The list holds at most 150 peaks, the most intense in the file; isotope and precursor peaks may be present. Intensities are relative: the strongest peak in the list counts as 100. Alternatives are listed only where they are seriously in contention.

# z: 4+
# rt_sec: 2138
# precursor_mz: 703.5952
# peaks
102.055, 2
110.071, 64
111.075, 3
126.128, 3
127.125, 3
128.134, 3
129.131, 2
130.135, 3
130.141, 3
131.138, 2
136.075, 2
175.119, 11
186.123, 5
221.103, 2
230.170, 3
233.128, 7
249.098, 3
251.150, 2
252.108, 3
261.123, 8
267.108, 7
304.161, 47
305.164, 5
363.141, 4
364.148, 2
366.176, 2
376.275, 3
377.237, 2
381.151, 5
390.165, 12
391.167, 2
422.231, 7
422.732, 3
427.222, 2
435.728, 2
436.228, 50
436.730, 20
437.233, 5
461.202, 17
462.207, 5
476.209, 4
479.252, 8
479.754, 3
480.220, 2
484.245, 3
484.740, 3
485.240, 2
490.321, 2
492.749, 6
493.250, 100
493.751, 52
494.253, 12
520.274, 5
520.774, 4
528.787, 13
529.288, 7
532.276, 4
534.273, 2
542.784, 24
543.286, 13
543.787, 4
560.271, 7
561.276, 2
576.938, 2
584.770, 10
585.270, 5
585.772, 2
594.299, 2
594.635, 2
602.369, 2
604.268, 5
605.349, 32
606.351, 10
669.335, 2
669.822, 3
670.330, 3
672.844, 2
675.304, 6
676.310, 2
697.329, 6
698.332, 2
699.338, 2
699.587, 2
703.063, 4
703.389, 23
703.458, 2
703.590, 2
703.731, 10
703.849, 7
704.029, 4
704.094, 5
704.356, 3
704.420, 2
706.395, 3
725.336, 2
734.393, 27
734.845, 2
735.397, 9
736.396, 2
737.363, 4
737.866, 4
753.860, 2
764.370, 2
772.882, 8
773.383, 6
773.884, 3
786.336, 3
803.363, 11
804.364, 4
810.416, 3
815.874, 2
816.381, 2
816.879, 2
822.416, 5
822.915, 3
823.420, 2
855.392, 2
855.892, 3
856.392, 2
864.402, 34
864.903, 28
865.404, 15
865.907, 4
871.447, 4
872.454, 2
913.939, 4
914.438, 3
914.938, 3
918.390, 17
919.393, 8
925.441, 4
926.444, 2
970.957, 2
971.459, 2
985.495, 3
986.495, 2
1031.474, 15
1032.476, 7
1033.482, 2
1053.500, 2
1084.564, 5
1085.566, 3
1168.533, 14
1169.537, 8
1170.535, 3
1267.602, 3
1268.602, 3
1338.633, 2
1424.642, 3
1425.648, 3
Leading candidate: [+229.1629]-FLDEHNVPYEAVHLDQAQGDER, probability 0.99
Precursor mass error: +1.9 ppm; Matched intensity: 86%; Backbone bonds with an ion: 20 of 21; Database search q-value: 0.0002; Observed mass: 2810.352 Da; Residues the ladder does not order: G19-D20
Fragment ions: imm(E) = 102.055 | imm(H) = 110.071 | imm(H) iso1 = 111.075 | reporter = 126.128 | reporter = 127.125 | reporter = 128.134 | reporter = 129.131 | reporter = 130.135 | reporter = 130.141 | reporter = 131.138 | imm(Y) = 136.075 | y1 = 175.119 | tag ion = 230.170 | internal PY-CO = 233.128 | internal EH-H2O = 249.098 | internal HL = 251.150 | internal HN = 252.108 | internal PY = 261.123 | internal EH = 267.108 | y2 = 304.161 | y2 iso1 = 305.164 | internal EHN-H2O = 363.141 | internal YEA = 364.148 | internal HLD = 366.176 | b1 = 377.237 | internal EHN = 381.151 | internal PYE = 390.165 | internal PYE iso1 = 391.167 | b5-H2O++ = 427.222 | b5++ = 436.228 | b5++ iso1 = 436.730 | b5++ iso2 = 437.233 | internal PYEA = 461.202 | internal PYEA iso1 = 462.207 | y4 = 476.209 | internal EHNV = 480.220 | b6-H2O++ = 484.245 | b6-NH3++ = 484.740 | b6-NH3++ iso1 = 485.240 | b2 = 490.321 | b6++ = 493.250 | b6++ iso1 = 493.751 | b6++ iso2 = 494.253 | b7-NH3++ = 534.273 | b7++ = 542.784 | b7++ iso1 = 543.286 | b7++ iso2 = 543.787 | internal PYEAV = 560.271 | internal PYEAV iso1 = 561.276 | y10++ = 584.770 | y10++ iso1 = 585.270 | y10++ iso2 = 585.772 | b13+++ = 594.299 | b13+++ iso1 = 594.635 | y5 = 604.268 | b3 = 605.349 | b3 iso1 = 606.351 | y12++ = 669.822 | b15+++ = 670.330 | b9++ = 672.844 | y6 = 675.304 | y6 iso1 = 676.310 | internal PYEAVH = 697.329 | internal PYEAVH iso1 = 698.332 | internal PYEAVH iso2 = 699.338 | precursor++++ = 703.590 | a4 = 706.395 | y13-H2O++ = 725.336 | b4 = 734.393 | b4 iso1 = 735.397 | b4 iso2 = 736.396 | b10++ = 737.363 | b10++ iso1 = 737.866 | b11-NH3++ = 764.370 | b11++ = 772.882 | b11++ iso1 = 773.383 | b11++ iso2 = 773.884 | y7-NH3 = 786.336 | y7 = 803.363 | y7 iso1 = 804.364 | y14++ = 815.874 | y14++ iso1 = 816.381 | y14++ iso2 = 816.879 | b12++ = 822.416 | b12++ iso1 = 822.915 | b12++ iso2 = 823.420 | y15-H2O++ = 855.392 | y15-NH3++ = 855.892 | y15-NH3++ iso1 = 856.392 | y15++ = 864.402 | y15++ iso1 = 864.903 | y15++ iso2 = 865.404 | y15++ iso3 = 865.907 | b5 = 871.447 | b5 iso1 = 872.454 | y16++ = 913.939 | y16++ iso1 = 914.438 | y16++ iso2 = 914.938 | y8 = 918.390 | y8 iso1 = 919.393 | y17++ = 970.957 | y17++ iso1 = 971.459 | b6 = 985.495 | b6 iso1 = 986.495 | y9 = 1031.474 | y9 iso1 = 1032.476 | y9 iso2 = 1033.482 | b7 = 1084.564 | b7 iso1 = 1085.566 | y10 = 1168.533 | y10 iso1 = 1169.537 | y10 iso2 = 1170.535 | y11 = 1267.602 | y11 iso1 = 1268.602 | y12 = 1338.633

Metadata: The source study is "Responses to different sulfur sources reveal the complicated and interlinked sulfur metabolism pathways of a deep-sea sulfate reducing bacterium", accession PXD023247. Sample organism: Oceanidesulfovibrio marinus. Recorded for this sample: run type: fraction series; strain: CS1; material: cells. Protease used: trypsin. Spectra were recorded on Q Exactive Plus using HCD fragmentation.